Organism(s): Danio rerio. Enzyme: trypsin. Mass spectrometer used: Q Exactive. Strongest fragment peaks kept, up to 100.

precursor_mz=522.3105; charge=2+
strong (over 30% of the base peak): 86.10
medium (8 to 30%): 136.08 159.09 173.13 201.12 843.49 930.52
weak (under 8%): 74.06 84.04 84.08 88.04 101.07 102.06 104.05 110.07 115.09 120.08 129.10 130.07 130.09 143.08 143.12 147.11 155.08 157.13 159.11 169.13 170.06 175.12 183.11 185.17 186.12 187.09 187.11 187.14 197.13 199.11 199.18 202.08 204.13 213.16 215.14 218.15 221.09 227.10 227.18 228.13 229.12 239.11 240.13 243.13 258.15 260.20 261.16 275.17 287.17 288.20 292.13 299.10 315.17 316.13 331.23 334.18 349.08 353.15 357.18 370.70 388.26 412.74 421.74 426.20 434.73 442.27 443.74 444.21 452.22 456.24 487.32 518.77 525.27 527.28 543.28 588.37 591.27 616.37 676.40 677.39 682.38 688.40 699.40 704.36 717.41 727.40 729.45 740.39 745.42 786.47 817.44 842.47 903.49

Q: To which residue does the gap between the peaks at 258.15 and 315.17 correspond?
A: The distance between the peaks is 57.02, which fits the residue mass of glycine (G), 57.02.

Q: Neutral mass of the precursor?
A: 1042.606 Da, obtained as 2 × (m/z − 1.00728).

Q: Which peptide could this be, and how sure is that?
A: ISGGLEVLAGK
Posterior probability: 99%

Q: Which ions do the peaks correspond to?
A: E-H2O immonium = 84.04 | K-NH3 immonium = 84.08 | L/I immonium = 86.10 | E immonium = 102.06 | y1-H2O = 129.10 | y1-NH3 = 130.09 | y1 = 147.11 | a2 = 173.13 | b2-H2O = 183.11 | int. VL-CO = 185.17 | y2-H2O = 186.12 | y2-NH3 = 187.11 | b2 = 201.12 | int. SGG = 202.08 | y2 = 204.13 | int. VL = 213.16 | int. LE-CO = 215.14 | int. GGL = 228.13 | int. EV = 229.12 | b3-H2O = 240.13 | int. LE = 243.13 | b3 = 258.15 | y3 = 275.17 | a4 = 287.17 | b4 = 315.17 | int. GGLE = 357.18 | y4 = 388.26 | y5 = 487.32 | y6 = 616.37 | y7 = 729.45 | y8 = 786.47 | y9 = 843.49 | y10 = 930.52
Likely also present: AAWESGILAK (2+), giving b2 = 143.08 | y2 = 218.15 | y3 = 331.23 | y6 = 588.37 | y7 = 717.41 | y8 = 903.49